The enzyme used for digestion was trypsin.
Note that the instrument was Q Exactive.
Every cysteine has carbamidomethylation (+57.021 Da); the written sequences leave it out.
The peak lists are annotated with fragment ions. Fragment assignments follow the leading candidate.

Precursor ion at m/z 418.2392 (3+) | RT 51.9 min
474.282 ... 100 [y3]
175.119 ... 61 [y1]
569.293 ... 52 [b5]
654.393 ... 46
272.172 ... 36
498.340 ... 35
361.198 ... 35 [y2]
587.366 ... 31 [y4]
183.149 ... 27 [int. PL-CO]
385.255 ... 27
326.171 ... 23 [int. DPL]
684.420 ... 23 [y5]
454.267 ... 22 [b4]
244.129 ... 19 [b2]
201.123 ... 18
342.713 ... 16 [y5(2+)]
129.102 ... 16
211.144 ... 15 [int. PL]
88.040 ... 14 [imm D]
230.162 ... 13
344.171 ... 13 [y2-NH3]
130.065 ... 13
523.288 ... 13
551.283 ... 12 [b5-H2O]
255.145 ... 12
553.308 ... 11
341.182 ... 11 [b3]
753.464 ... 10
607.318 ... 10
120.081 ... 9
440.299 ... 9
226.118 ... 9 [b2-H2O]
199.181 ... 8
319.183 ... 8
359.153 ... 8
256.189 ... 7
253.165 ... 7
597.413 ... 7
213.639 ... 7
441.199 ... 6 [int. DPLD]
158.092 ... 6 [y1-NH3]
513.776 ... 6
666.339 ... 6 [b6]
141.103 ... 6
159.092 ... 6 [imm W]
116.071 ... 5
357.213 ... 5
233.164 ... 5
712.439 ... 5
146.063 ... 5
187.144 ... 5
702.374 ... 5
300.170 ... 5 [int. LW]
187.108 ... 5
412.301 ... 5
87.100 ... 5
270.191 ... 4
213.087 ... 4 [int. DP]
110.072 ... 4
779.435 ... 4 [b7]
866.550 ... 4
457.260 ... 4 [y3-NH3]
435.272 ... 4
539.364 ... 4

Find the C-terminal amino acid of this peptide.
The residue is arginine (R).

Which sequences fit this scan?
KDPLDPLLWR (confident)

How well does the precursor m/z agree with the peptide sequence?
Computed m/z 418.2398, giving -1.4 ppm error.

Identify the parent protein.
L-cysteine:1D-myo-inositol 2-amino-2-deoxy-alpha-D-glucopyranoside ligase (mshC, Q0RLV2), residues 166 to 175.

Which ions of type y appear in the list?
y1, y2, y3, y4 and y5.

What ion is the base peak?
That's y3 at m/z 474.282, in other words the last 3 residues (LWR), charge 1+.